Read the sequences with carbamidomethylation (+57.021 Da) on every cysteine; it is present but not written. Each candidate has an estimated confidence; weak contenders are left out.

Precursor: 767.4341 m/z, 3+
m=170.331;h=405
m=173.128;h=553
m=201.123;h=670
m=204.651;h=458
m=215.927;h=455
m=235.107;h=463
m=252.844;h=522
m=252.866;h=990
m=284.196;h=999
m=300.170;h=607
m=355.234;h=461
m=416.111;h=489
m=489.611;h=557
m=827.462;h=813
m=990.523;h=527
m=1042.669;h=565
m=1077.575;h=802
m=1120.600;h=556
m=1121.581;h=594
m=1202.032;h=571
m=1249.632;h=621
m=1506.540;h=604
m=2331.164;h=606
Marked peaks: 284.20 b3; 355.23 GIIA internal; 827.46 y7; 990.52 y8; 1249.63 y11
Match: IGIIALGGATLAATSYGLYALYK
Reliability: 60%
Observed mass: 2299.280 Da

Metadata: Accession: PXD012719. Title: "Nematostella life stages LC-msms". The sample derives from Nematostella vectensis. Digestion protease: trypsin. Acquisition instrument: Q Exactive. Peaks come from MaxQuant's processed lists, in which most multiply charged fragments are given as 1+.